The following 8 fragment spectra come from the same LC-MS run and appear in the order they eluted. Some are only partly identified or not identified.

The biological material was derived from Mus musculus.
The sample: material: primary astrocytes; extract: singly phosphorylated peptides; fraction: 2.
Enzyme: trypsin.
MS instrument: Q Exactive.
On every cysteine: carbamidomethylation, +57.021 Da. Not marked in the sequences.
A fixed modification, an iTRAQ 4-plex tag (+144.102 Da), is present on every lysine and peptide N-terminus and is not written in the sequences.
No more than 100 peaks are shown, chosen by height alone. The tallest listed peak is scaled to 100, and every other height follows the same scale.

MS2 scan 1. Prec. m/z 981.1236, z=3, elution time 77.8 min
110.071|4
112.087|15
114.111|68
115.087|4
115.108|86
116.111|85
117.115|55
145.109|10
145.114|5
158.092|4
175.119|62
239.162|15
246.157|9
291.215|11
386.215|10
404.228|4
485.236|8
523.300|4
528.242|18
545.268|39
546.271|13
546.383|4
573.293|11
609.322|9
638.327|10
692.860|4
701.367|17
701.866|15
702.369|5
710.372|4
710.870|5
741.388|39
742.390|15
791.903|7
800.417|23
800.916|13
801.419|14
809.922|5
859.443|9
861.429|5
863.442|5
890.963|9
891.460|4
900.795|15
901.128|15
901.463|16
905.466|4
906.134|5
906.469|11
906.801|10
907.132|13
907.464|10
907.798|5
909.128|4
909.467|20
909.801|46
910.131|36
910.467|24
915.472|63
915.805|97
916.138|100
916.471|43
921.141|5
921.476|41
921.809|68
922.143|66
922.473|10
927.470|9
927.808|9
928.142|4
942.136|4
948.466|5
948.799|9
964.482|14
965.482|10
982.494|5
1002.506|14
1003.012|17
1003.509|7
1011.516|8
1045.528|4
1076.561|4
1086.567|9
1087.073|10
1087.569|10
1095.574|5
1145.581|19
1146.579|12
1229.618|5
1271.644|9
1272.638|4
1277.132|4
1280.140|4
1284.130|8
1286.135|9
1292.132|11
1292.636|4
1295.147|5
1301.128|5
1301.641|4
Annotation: 112.087: Imm-R-NH3, 114.111: reporter ion, 115.108: reporter ion, 116.111: reporter ion, 117.115: reporter ion, 145.109: intact tag, 158.092: y1-NH3, 175.119: y1, 246.157: b1, 386.215: b3-H2O, 404.228: b3, 528.242: y5-NH3, 545.268: y5, 546.271: y5 iso1, 573.293: b10-H3PO4²⁺, 609.322: y12-H3PO4²⁺, 638.327: b5, 701.367: y14-H3PO4²⁺, 701.866: y14-H3PO4²⁺ iso1, 702.369: y14-H3PO4²⁺ iso2, 741.388: y7, 742.390: y7 iso1, 800.417: y16-H3PO4²⁺, 800.916: y16-H3PO4²⁺ iso1, 801.419: y16-H3PO4²⁺ iso2, 863.442: b7, 890.963: b16-H3PO4²⁺, 891.460: b16-H3PO4²⁺ iso1, 964.482: y10-H3PO4, 965.482: y10-H3PO4 iso1, 1002.506: b8-NH3, 1003.509: b8-NH3 iso1, 1076.561: b9, 1145.581: b10-H3PO4, 1146.579: b10-H3PO4 iso1
Assignment: TGTFSPQRGS[+79.9663]PTPSPRPGS[+79.9663]PVPGSER with an M+1 precursor
ID confidence: good, 90%
Theoretical neutral mass: 2939.3450 Da; Backbone bonds with an ion: 8 of 25; Taxon: Mus musculus; Neutral mass: 2940.349 Da (M+1 peak); Residues the ladder does not order: G2-T3, F4-S5, P6-Q7, R8-G9, S10-S19, P20-V21, P22-E25

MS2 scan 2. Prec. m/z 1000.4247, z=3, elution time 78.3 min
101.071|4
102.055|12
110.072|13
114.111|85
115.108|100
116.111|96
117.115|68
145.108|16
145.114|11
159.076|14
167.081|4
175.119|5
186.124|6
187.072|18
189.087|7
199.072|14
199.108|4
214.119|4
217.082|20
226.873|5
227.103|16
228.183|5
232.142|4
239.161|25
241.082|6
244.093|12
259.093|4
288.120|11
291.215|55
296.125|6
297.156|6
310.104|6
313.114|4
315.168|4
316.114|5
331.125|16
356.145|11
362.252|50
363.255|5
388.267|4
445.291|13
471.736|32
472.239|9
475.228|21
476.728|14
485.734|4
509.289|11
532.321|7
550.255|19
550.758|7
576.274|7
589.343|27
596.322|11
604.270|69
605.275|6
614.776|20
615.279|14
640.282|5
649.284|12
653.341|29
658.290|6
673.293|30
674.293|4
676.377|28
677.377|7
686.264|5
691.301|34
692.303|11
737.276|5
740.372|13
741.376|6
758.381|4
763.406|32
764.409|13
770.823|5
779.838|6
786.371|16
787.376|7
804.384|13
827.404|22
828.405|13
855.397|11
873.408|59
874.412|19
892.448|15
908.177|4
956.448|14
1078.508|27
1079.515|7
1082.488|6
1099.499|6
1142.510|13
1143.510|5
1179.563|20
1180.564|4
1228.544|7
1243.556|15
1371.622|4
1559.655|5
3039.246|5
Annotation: 102.055: Imm-E, 114.111: reporter ion, 115.108: reporter ion, 116.111: reporter ion, 117.115: reporter ion, 145.108: intact tag, 159.076: TG internal, 186.124: NV-CO internal, 187.072: GE internal, 189.087: ES-CO internal, 199.072: ES-H2O internal, 199.108: PE-CO internal, 214.119: NV internal, 217.082: ES internal, 227.103: PE internal, 232.142: b1, 241.082: EE-H2O internal, 244.093: EN internal, 259.093: EE internal, 288.120: TGE internal, 291.215: y1, 297.156: NVT-H2O internal, 313.114: NES-H2O internal, 315.168: NVT internal, 316.114: GEE internal, 331.125: NES internal, 356.145: PEE internal, 362.252: y2, 363.255: y2 iso1, 445.291: y3-CH4SO, 475.228: b3, 509.289: y3, 532.321: y4-CH4SO, 576.274: a4, 589.343: y5-CH4SO, 596.322: y4, 604.270: b4, 605.275: b4 iso1, 653.341: y5, 673.293: b5-H2O, 674.293: b5-H2O iso1, 676.377: y6-CH4SO, 677.377: y6-CH4SO iso1, 686.264: PEESEN internal, 691.301: b5, 692.303: b5 iso1, 740.372: y6, 741.376: y6 iso1, 763.406: y7-CH4SO, 764.409: y7-CH4SO iso1, 786.371: b6-H2O, 787.376: b6-H2O iso1, 804.384: b6, 827.404: y7, 828.405: y7 iso1, 873.408: b7-H3PO4, 874.412: b7-H3PO4 iso1, 892.448: y8-CH4SO, 956.448: y8, 1078.508: y10-CH4SO, 1079.515: y10-CH4SO iso1, 1099.499: b9-H3PO4, 1142.510: y10, 1143.510: y10 iso1, 1179.563: y11-CH4SO, 1180.564: y11-CH4SO iso1, 1228.544: b10-H3PO4, 1243.556: y11
Assignment: SENESLS[+79.9663]PEESENVTGEESSGSM[+15.9949]AK with an M+1 precursor
ID confidence: good, 90%
Also possible: SENESLS[+79.9663]PEESEN[+0.9840]VTGEESSGSM[+15.9949]AK [speculative, 10%]
Deamidation and a 13C precursor both add about 1 Da.
Theoretical neutral mass: 2997.2526 Da; Backbone bonds with an ion: 15 of 24; Taxon: Mus musculus; Neutral mass: 2998.252 Da (M+1 peak); Residues the ladder does not order: E2-N3, S7-V14, G16-E17

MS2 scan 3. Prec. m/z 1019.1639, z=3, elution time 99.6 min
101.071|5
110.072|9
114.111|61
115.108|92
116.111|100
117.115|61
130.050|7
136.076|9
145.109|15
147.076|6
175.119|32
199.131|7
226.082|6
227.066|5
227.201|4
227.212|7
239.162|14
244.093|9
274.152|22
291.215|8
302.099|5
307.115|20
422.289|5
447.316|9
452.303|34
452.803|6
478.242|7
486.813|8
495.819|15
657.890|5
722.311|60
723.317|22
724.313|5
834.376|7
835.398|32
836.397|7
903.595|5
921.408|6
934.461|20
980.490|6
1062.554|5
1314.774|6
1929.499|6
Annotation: 101.071: Imm-Q, 114.111: reporter ion, 115.108: reporter ion, 116.111: reporter ion, 117.115: reporter ion, 136.076: Imm-Y, 145.109: intact tag, 175.119: y1, 244.093: QD internal, 274.152: b1, 302.099: GED internal, 447.316: y2, 452.303: y5²⁺, 452.803: y5²⁺ iso1, 478.242: b3, 486.813: y6-H3PO4²⁺, 657.890: y9-H3PO4²⁺, 722.311: b5, 723.317: b5 iso1, 835.398: b6, 836.397: b6 iso1, 903.595: y5, 934.461: b7, 1314.774: y9-H3PO4
Assignment: EFGEDLVEQNSSYVQDS[+79.9663]PSKKR with an M+1 precursor
ID confidence: good, 90%
Theoretical neutral mass: 3053.4708 Da; Backbone bonds with an ion: 8 of 21; Taxon: Mus musculus; Neutral mass: 3054.470 Da (M+1 peak); Residues the ladder does not order: F2-G3, E4-D5, E8-S17, P18-K20

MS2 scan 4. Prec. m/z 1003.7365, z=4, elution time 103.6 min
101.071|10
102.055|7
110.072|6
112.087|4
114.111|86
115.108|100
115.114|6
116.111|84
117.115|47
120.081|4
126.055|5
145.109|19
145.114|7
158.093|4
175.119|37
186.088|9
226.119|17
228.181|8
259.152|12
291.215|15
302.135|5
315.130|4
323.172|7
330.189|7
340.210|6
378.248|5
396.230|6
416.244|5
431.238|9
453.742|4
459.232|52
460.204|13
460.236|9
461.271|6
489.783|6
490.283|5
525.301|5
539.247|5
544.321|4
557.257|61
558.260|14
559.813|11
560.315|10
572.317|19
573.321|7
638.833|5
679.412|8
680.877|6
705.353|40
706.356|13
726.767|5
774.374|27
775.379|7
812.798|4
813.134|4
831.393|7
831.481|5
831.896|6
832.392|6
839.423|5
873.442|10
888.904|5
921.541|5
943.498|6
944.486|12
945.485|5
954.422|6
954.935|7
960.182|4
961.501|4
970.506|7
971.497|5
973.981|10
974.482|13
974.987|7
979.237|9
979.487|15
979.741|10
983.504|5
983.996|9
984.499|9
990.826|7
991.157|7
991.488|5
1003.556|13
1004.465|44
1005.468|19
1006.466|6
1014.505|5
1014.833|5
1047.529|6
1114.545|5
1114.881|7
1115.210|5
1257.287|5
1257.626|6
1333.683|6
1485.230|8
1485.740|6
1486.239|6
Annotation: 101.071: Imm-Q, 102.055: Imm-E, 112.087: Imm-R-NH3, 114.111: reporter ion, 115.108: reporter ion, 115.114: reporter ion, 116.111: reporter ion, 117.115: reporter ion, 145.109: intact tag, 158.093: y1-NH3, 175.119: y1, 259.152: b1, 302.135: SDV internal, 330.189: b2, 431.238: a3, 459.232: b3, 460.236: b3 iso1, 544.321: a4, 572.317: b4, 573.321: b4 iso1, 638.833: y11²⁺, 705.353: y7, 706.356: y7 iso1, 774.374: b6, 775.379: b6 iso1, 873.442: b7, 944.486: b8, 945.485: b8 iso1, 973.981: y18²⁺, 974.482: y18²⁺ iso1, 974.987: y18²⁺ iso2, 983.996: b17-H3PO4²⁺, 984.499: b17-H3PO4²⁺ iso1, 1333.683: y12, 1485.230: y27-H3PO4²⁺, 1485.740: y27-H3PO4²⁺ iso1, 1486.239: y27-H3PO4²⁺ iso2
Assignment: NAEISDVAPVEETRELS[+79.9663]PEQSTAGKPSDGSSALDR with an M+1 precursor
ID confidence: fair, 80%
Also possible: NAEISDVAPVEET[+79.9663]RELSPEQSTAGKPSDGSSALDR with an M+1 precursor [speculative, 5%]
These differ only in where the modification sits.
Taxon: Mus musculus; Neutral mass: 4010.917 Da (M+1 peak)

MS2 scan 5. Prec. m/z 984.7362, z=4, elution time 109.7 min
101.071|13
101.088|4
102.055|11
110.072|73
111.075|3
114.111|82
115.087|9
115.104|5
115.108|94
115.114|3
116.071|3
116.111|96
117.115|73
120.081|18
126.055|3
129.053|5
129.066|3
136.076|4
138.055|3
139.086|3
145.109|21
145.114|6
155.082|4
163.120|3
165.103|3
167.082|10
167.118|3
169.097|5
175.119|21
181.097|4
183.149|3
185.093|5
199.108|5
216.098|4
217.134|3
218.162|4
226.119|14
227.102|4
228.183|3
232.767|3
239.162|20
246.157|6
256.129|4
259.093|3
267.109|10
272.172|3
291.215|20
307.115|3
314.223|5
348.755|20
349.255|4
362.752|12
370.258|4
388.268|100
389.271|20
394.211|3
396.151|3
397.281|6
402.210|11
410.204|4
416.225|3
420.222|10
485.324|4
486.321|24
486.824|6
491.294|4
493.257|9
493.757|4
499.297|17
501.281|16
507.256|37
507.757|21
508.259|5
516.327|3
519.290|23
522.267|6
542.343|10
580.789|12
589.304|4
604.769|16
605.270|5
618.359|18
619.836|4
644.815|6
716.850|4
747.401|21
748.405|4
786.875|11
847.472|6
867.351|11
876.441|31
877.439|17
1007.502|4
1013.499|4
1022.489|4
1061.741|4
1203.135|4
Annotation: 101.071: Imm-Q, 102.055: Imm-E, 110.072: Imm-H, 111.075: Imm-H iso1, 114.111: reporter ion, 115.104: reporter ion, 115.108: reporter ion, 115.114: reporter ion, 116.111: reporter ion, 117.115: reporter ion, 120.081: Imm-F, 129.066: AG internal, 145.109: intact tag, 167.082: SP-H2O internal, 169.097: PA internal, 181.097: PT-H2O internal, 185.093: SP internal, 199.108: PT internal, 216.098: GSA internal, 218.162: a1, 226.119: QP internal, 246.157: b1, 256.129: SPA internal, 259.093: EE internal, 267.109: EH internal, 291.215: y1, 370.258: y2-H2O, 388.268: y2, 389.271: y2 iso1, 396.151: EEH internal, 402.210: b3-H2O, 420.222: b3, 491.294: a4, 499.297: y3-NH3, 501.281: b4-H2O, 507.256: b8²⁺, 507.757: b8²⁺ iso1, 508.259: b8²⁺ iso2, 516.327: y3, 519.290: b4, 580.789: b9²⁺, 618.359: b5, 644.815: b10²⁺, 716.850: b12²⁺, 747.401: b6, 748.405: b6 iso1, 786.875: b14-H3PO4²⁺, 847.472: y15²⁺, 876.441: b7, 877.439: b7 iso1, 1013.499: b8
Assignment: TSSVVEEHFQGSAS[+79.9663]PTEAATPAAGDRSPALEIQPK with an M+2 precursor
ID confidence: fair, 75%
Also possible: TSSVVEEHFQGS[+79.9663]ASPTEAATPAAGDRSPALEIQPK with an M+2 precursor [speculative, 5%]; TSSVVEEHFQGSASPTEAAT[+79.9663]PAAGDRSPALEIQPK with an M+2 precursor [speculative, 5%]
These differ only in where the modification sits.
Taxon: Mus musculus; Neutral mass: 3934.916 Da (M+2 peak)

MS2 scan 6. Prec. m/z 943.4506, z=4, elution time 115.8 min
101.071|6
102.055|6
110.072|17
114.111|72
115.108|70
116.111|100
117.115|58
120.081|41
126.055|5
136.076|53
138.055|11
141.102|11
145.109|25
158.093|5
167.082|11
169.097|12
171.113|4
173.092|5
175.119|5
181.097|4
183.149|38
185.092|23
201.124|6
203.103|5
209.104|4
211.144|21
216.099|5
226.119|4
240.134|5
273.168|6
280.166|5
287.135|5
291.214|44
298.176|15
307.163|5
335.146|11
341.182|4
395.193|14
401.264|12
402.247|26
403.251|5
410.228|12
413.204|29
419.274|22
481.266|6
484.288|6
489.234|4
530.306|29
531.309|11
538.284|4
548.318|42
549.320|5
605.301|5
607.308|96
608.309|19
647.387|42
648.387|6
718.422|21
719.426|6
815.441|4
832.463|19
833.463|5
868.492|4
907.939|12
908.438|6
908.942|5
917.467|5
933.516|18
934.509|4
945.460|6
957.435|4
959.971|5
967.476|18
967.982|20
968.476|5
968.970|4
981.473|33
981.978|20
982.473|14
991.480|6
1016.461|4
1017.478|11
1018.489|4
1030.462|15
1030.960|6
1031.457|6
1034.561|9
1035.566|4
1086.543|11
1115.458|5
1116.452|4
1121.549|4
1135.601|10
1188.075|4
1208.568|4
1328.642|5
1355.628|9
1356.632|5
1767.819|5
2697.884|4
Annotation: 101.071: Imm-Q, 102.055: Imm-E, 110.072: Imm-H, 114.111: reporter ion, 115.108: reporter ion, 116.111: reporter ion, 117.115: reporter ion, 120.081: Imm-F, 136.076: Imm-Y, 141.102: PA-CO internal, 145.109: intact tag, 169.097: PA internal, 171.113: AV internal, 183.149: PI-CO internal, 185.092: TT-H2O internal, 201.124: IS internal, 203.103: TT internal, 209.104: HA internal, 211.144: PI internal, 216.099: TN internal, 273.168: b1, 280.166: PIS-H2O internal, 287.135: TNA internal, 291.214: y1, 298.176: PIS internal, 401.264: y2-H2O, 402.247: y2-NH3, 403.251: y2-NH3 iso1, 410.228: b2, 413.204: PISD internal, 419.274: y2, 481.266: b3, 530.306: y3-H2O, 531.309: y3-H2O iso1, 538.284: b4, 548.318: y3, 549.320: y3 iso1, 607.308: b5-H3PO4, 608.309: b5-H3PO4 iso1, 647.387: y4, 648.387: y4 iso1, 718.422: y5, 719.426: y5 iso1, 815.441: y6-NH3, 832.463: y6, 833.463: y6 iso1, 907.939: b17-H3PO4²⁺, 908.438: b17-H3PO4²⁺ iso1, 908.942: b17-H3PO4²⁺ iso2, 933.516: y7, 981.473: b18-H3PO4²⁺, 981.978: b18-H3PO4²⁺ iso1, 982.473: b18-H3PO4²⁺ iso2, 1017.478: b9-H3PO4, 1018.489: b9-H3PO4 iso1, 1030.462: b18²⁺, 1030.960: b18²⁺ iso1, 1031.457: b18²⁺ iso2, 1034.561: y8, 1035.566: y8 iso1, 1086.543: b20-H3PO4²⁺, 1115.458: b9, 1116.452: b9 iso1, 1135.601: y9
Assignment: QHAGS[+79.9663]PPTDMRPAPTSGFPISDYTTTNAVEQK with an M+1 precursor
ID confidence: firm, 98%
Theoretical neutral mass: 3768.7698 Da; Backbone bonds with an ion: 15 of 31; Taxon: Mus musculus; Neutral mass: 3769.773 Da (M+1 peak); Residues the ladder does not order: S5-D9, M10-F18, P19-Y23

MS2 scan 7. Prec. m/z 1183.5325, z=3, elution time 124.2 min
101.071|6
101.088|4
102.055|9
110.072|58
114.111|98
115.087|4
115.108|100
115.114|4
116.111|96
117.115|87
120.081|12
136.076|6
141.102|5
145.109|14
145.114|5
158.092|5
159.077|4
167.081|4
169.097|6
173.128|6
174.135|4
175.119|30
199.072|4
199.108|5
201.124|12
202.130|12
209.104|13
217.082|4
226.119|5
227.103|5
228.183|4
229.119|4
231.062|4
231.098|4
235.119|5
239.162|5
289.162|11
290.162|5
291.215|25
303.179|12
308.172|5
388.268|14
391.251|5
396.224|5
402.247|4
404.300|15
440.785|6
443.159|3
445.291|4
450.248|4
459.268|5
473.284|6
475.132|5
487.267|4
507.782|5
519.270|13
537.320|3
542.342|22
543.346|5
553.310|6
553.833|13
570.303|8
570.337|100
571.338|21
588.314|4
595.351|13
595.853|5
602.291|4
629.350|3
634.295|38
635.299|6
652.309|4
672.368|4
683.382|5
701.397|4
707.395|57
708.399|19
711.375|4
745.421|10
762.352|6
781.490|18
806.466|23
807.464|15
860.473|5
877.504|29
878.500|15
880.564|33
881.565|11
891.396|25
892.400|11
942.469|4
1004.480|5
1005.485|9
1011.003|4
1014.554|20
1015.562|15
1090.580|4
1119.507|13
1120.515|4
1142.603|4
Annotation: 101.071: Imm-Q, 102.055: Imm-E, 110.072: Imm-H, 114.111: reporter ion, 115.108: reporter ion, 115.114: reporter ion, 116.111: reporter ion, 117.115: reporter ion, 120.081: Imm-F, 141.102: PA-CO internal, 145.109: intact tag, 158.092: y1-NH3, 169.097: PA internal, 173.128: SL-CO internal, 174.135: a1, 175.119: y1, 201.124: SL internal, 202.130: b1, 209.104: HA internal, 229.119: LD internal, 231.062: DD internal, 235.119: HP internal, 289.162: y2, 303.179: b2, 308.172: HAV internal, 396.224: PALN internal, 402.247: y3, 450.248: b3, 473.284: y4, 475.132: DDED internal, 507.782: y9²⁺, 519.270: b4-H3PO4, 553.310: y5-NH3, 570.337: y5, 571.338: y5 iso1, 634.295: b5-H3PO4, 635.299: b5-H3PO4 iso1, 707.395: y6, 708.399: y6 iso1, 762.352: b6-H3PO4, 806.466: y7, 807.464: y7 iso1, 860.473: y8-NH3, 877.504: y8, 878.500: y8 iso1, 891.396: b7-H3PO4, 892.400: b7-H3PO4 iso1, 1004.480: b8-H3PO4, 1005.485: b8-H3PO4 iso1, 1014.554: y9, 1015.562: y9 iso1, 1119.507: b9-H3PO4, 1120.515: b9-H3PO4 iso1
Assignment: GTFS[+79.9663]DQELDAQSLDDEDDSLQHAVHPALNR with an M+1 precursor
ID confidence: firm, 99%
Theoretical neutral mass: 3546.5658 Da; Backbone bonds with an ion: 12 of 29; Taxon: Mus musculus; Neutral mass: 3547.576 Da (M+1 peak); Residues the ladder does not order: S4-Q21

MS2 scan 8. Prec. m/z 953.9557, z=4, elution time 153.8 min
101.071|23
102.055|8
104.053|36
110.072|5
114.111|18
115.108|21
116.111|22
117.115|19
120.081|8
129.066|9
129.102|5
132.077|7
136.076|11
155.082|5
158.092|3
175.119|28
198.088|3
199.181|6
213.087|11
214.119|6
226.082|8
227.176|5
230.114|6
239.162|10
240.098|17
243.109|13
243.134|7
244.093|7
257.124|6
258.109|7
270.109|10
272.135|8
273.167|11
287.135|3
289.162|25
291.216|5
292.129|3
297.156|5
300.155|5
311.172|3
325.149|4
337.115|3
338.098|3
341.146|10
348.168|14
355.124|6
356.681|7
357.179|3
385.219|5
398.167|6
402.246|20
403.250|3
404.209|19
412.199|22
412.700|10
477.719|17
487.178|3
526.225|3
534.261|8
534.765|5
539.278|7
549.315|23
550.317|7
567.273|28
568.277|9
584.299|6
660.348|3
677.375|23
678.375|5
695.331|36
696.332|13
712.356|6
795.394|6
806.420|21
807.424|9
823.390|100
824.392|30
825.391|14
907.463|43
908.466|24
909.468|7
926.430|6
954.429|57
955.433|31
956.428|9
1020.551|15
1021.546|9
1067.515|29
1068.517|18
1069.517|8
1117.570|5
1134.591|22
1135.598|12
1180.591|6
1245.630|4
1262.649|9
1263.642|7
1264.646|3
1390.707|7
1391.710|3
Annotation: 101.071: Imm-Q, 102.055: Imm-E, 104.053: Imm-M, 114.111: reporter ion, 115.108: reporter ion, 116.111: reporter ion, 117.115: reporter ion, 120.081: Imm-F, 136.076: Imm-Y, 158.092: y1-NH3, 175.119: y1, 199.181: LL-CO internal, 214.119: VN internal, 227.176: LL internal, 230.114: QE-CO internal, 240.098: QE-H2O internal, 243.109: NQ internal, 243.134: LE internal, 244.093: DQ internal, 257.124: QQ internal, 258.109: QE internal, 272.135: y2-NH3, 273.167: b1, 289.162: y2, 292.129: YQ internal, 300.155: LEG internal, 357.179: LEGG internal, 385.219: y3-NH3, 402.246: y3, 403.250: y3 iso1, 404.209: b2, 487.178: NQED internal, 539.278: a3, 549.315: y4, 550.317: y4 iso1, 567.273: b3, 568.277: b3 iso1, 660.348: y5-NH3, 677.375: y5, 678.375: y5 iso1, 695.331: b4, 696.332: b4 iso1, 795.394: a5, 806.420: y6, 807.424: y6 iso1, 823.390: b5, 824.392: b5 iso1, 825.391: b5 iso2, 907.463: y7, 908.466: y7 iso1, 909.468: y7 iso2, 1020.551: y8, 1021.546: y8 iso1, 1067.515: b7, 1068.517: b7 iso1, 1069.517: b7 iso2, 1117.570: y9-NH3, 1134.591: y9, 1135.598: y9 iso1, 1180.591: b8, 1245.630: y10-NH3, 1262.649: y10, 1263.642: y10 iso1, 1264.646: y10 iso2, 1390.707: y11, 1391.710: y11 iso1
Assignment: QMYQQMLLEGGVNQEDGP[+15.9949]DQQQNLTEQFLNR with an M+1 precursor
ID confidence: firm, 99%
Theoretical neutral mass: 3810.7699 Da; Backbone bonds with an ion: 18 of 30; Taxon: Mus musculus; Neutral mass: 3811.794 Da (M+1 peak); Residues the ladder does not order: M6-L7, E9-Q20